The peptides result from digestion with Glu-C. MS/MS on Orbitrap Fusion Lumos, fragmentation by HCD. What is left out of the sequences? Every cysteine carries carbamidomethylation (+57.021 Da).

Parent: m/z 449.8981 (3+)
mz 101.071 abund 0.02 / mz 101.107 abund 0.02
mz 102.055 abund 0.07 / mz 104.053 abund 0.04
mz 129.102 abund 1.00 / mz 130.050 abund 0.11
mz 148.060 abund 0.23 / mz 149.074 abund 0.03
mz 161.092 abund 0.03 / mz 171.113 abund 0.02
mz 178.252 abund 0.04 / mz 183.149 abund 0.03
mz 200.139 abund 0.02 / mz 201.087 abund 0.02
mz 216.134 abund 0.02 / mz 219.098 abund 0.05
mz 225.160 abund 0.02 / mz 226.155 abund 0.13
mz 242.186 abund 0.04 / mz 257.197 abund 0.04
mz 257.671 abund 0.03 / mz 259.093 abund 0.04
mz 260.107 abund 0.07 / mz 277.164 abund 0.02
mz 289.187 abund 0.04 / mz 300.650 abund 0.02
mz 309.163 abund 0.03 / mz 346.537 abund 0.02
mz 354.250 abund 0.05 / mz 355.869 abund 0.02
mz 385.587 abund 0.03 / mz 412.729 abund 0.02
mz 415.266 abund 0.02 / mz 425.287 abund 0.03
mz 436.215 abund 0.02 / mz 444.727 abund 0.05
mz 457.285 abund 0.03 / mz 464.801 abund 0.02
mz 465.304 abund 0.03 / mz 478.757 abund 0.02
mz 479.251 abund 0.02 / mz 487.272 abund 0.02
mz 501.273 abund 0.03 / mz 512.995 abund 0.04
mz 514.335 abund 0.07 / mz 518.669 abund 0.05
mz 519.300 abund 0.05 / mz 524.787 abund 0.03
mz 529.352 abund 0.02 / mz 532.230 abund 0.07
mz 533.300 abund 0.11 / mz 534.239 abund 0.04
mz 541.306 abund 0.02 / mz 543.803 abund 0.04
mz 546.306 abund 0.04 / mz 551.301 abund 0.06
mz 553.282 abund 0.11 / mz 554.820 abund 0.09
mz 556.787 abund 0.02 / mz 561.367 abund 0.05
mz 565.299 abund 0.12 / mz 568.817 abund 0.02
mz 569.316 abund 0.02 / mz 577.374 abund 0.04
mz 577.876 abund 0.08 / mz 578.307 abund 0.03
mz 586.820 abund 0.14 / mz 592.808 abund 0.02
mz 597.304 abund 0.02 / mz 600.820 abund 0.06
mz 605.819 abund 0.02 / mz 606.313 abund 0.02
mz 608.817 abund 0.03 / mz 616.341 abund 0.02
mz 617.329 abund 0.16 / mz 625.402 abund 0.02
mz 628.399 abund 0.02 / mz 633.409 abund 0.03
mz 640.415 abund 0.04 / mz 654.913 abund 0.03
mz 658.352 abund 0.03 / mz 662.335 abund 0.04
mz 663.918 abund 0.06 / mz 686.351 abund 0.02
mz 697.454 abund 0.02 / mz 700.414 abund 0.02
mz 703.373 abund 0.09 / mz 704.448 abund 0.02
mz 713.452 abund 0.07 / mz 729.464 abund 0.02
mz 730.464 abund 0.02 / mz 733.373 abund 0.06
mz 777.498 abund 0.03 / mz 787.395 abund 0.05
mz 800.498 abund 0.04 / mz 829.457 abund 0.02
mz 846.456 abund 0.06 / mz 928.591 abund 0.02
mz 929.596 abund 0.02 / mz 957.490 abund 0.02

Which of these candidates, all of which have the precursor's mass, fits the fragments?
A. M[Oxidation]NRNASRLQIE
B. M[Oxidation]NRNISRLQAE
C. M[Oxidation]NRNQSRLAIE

Choice B, M[Oxidation]NRNISRLQAE. Ion matches (b and y): 4 for A, 10 for B and 4 for C.

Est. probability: 0.99
Peaks accounted for: 148.060 y1, 219.098 y2, 616.341 y5, 703.373 y6, 543.803 y9++, 532.230 b4, 444.727 b7++, 501.273 b8++, 565.299 b9++, 600.820 b10++, 130.050 y1-H2O, 201.087 y2-H2O, 686.351 y6-NH3, 436.215 b7-NH3++, 556.787 b9-NH3++, 101.071 Imm-Q, 102.055 Imm-E, 104.053 Imm-M